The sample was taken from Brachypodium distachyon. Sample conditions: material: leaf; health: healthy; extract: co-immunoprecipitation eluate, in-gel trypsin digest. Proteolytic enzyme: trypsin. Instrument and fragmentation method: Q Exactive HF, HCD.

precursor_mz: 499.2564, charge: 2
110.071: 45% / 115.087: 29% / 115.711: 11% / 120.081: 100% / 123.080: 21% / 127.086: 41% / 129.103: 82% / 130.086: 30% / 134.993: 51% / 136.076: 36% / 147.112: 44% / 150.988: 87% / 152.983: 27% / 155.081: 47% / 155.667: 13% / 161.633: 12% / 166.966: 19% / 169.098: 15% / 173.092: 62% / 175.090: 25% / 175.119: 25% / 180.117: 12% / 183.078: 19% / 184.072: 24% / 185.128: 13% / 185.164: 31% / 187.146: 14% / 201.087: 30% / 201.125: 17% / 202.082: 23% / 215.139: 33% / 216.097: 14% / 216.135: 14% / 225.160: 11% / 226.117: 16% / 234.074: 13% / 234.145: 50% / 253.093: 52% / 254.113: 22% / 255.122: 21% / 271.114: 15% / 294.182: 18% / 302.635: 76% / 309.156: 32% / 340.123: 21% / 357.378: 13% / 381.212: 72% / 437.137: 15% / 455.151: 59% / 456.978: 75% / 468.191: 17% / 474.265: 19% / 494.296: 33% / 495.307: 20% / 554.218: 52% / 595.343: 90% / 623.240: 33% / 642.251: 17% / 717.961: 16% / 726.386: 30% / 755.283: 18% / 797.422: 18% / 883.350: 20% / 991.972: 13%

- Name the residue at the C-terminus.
  It is lysine (K).

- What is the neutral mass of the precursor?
  Neutral mass: 996.498 Da; formula: (m/z − 1.00728) × 2.

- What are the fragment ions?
  147.112 y1 +K, 234.145 y2 +S, 381.212 y3 +F, 494.296 y4 +I, 595.343 y5 +T, 726.386 y6 +M, 797.422 y7 +A, 201.087 b2 +EA, 129.103 y1-H2O, 130.086 y1-NH3, 216.135 y2-H2O, 183.078 b2-H2O, 254.113 b3-H2O, 173.092 a2, 120.081 imm(F)

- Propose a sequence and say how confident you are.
  EAAMTIFSK
ID confidence: 0.99

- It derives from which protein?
  Chloroplast inner envelope protein (LOC104583675, A0A2K2D022), residues 741 to 749.

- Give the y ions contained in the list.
  y1, y2, y3, y4, y5, y6 and y7.

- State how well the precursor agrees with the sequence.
  The calculated value is m/z 499.2548, and the resulting error is +3.2 ppm.